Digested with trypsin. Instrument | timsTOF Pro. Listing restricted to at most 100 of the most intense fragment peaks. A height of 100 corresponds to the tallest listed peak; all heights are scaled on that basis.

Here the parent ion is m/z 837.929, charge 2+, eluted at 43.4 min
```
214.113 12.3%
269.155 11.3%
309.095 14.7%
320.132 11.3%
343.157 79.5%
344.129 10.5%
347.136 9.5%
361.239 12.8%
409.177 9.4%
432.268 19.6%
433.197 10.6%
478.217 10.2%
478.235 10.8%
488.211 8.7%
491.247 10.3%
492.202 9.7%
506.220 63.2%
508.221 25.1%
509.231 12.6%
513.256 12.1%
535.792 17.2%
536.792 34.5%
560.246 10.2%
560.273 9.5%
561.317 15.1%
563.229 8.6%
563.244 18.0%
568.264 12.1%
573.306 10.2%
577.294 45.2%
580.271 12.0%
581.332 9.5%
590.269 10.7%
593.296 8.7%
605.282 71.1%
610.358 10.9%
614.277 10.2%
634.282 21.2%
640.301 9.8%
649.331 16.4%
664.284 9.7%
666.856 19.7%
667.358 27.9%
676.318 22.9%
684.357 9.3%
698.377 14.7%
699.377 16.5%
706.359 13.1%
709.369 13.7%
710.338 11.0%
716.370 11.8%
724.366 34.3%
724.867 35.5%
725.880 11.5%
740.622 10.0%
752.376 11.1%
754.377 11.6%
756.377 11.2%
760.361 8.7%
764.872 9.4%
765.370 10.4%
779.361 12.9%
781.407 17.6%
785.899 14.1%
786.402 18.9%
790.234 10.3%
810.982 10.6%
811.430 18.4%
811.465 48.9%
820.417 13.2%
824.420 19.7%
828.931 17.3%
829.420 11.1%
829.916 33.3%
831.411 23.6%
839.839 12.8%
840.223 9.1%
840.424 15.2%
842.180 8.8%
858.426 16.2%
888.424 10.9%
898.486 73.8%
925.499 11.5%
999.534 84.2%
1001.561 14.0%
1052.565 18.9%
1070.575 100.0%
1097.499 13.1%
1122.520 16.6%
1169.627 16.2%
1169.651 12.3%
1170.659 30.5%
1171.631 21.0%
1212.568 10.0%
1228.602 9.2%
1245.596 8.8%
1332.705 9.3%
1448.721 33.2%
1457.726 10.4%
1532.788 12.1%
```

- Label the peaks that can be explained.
  361.239: y3, 561.317: y5, 698.377: y6, 811.465: y7, 898.486: y8, 999.534: y9, 1070.575: y10, 535.792: y10^2, 1169.651: y11, 1332.705: y12, 666.856: y12^2, 724.366: y13^2, 343.157: b3, 506.220: b4, 605.282: b5, 676.318: b6, 764.872: b14^2, 1052.565: y10-18, 488.211: b4-18, 1097.499: b10-17, 756.377: b14-17^2, 577.294: a5, 828.931: prec-18^2, 829.420: prec-17^2, 491.247: internal LDYV, 667.358: y12^2+i, 724.867: y13^2+i, 765.370: b14^2+i

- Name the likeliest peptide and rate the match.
  NLDYVATSIHEAITK 0.99

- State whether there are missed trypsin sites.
  Missed cleavages: none.

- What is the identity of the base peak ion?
  The annotation at m/z 1070.575 is y10, which stands for the last 10 residues (ATSIHEAITK), charge 1+.

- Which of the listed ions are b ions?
  b3, b4, b5, b6 and b14.